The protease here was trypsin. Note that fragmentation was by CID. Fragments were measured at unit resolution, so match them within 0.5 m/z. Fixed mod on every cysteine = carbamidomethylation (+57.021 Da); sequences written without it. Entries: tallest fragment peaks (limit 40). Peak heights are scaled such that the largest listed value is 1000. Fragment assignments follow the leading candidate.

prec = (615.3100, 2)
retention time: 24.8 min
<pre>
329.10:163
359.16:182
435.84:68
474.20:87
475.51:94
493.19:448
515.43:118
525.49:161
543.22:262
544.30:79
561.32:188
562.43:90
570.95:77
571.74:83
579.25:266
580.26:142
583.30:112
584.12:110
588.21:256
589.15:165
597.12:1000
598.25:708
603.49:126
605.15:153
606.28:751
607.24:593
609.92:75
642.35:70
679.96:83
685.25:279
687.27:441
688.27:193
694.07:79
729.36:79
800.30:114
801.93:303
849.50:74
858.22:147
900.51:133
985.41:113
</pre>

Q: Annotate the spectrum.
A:
- 359.16: y3
- 474.20: y4
- 588.21: y5
- 687.27: y6
- 800.30: y7
- 515.43: y9(2+)
- 329.10: b3
- 543.22: b5
- 642.35: b6
- 570.95: y10-H2O(2+)
- 606.28: p-H2O(2+)
- 544.30: b5 13C
- 688.27: y6 13C

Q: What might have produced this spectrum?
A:
* AEQTLVNDPSR 0.99

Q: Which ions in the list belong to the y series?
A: y3, y4, y5, y6, y7 and y9.

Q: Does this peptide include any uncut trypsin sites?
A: None.

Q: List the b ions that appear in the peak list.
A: b3, b5 and b6.